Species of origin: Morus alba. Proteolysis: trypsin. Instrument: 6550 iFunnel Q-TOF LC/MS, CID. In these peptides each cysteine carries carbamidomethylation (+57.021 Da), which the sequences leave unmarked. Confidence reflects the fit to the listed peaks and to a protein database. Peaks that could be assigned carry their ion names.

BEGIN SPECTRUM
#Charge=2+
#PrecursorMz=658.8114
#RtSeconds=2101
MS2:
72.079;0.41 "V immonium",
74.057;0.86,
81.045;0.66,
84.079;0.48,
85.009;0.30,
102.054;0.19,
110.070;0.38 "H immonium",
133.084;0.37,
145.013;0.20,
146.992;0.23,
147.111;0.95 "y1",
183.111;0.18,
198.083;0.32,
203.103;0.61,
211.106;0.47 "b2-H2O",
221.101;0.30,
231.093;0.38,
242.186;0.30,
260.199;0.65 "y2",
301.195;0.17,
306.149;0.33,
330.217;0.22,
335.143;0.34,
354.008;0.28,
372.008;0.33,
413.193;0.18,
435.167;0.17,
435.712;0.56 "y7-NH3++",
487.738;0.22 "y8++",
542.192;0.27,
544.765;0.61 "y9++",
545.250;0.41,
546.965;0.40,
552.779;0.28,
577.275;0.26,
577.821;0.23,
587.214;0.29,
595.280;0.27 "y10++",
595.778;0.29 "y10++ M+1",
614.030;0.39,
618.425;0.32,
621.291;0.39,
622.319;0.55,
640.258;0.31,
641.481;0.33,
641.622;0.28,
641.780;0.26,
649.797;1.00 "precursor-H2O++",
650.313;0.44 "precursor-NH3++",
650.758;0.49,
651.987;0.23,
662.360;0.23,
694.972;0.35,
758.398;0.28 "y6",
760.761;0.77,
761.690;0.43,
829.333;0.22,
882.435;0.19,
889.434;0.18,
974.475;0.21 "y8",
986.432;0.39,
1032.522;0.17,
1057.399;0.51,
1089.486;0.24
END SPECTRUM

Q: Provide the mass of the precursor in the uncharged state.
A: 1315.608 Da, from (m/z − 1.00728) × 2.

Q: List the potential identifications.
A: [Formyl]-VTNSEHMTELK
Match confidence: 90%
Runners-up: n/a